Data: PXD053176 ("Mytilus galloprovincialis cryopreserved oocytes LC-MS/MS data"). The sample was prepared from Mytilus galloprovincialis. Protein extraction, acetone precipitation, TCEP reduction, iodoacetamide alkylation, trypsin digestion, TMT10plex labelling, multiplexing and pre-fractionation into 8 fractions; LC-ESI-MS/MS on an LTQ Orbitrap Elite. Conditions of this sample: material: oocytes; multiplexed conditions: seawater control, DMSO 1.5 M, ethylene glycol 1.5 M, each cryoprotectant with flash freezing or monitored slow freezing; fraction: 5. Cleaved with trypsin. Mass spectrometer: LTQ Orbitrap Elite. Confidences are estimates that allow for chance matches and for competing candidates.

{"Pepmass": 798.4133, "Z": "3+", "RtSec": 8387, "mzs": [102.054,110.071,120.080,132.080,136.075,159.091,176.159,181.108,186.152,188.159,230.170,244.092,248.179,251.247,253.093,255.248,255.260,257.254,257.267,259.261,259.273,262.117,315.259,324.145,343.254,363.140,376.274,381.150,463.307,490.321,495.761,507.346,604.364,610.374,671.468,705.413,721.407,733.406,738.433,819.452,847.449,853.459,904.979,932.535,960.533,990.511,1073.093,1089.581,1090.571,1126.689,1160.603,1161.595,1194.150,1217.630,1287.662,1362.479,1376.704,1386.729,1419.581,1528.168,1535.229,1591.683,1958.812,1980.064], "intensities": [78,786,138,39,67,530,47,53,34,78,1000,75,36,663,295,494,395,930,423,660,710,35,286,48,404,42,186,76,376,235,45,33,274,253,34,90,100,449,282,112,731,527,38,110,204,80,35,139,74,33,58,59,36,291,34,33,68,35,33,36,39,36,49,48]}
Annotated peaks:
376.27,y1
463.31,y2
610.37,y3
738.43,y4
853.46,y5
990.51,y6
495.76,y6²⁺
343.25,b1
490.32,b2
604.36,b3
733.41,b4
847.45,b5
960.53,b6
1089.58,b7
1160.60,b8
1217.63,b9
721.41,y4-NH3
315.26,a1
705.41,a4
819.45,a5
932.54,a6
244.09,NE internal
253.09,HD internal
262.12,FN internal
324.15,WH internal
381.15,HDQ internal
102.05,immonium E
110.07,immonium H
120.08,immonium F
159.09,immonium W
230.17,cleaved tag
First choice: (tmt)-IFNENIEAGWHDQFSK(tmt) - 0.99
Modified residues: a TMT 6/10/11-plex tag on the N-terminus and a TMT 6/10/11-plex tag on K16; Elemental formula: C104[13C]8H163N25[15N]2O31; Calculated monoisotopic mass: 2392.2217 Da; Precursor mass error: -1.5 ppm; Matched intensity: 60%; Cleavages seen: 15 of 15; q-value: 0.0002; Organism: Mytilus galloprovincialis; Precursor neutral mass: 2392.218 Da; Order not shown by the fragments: none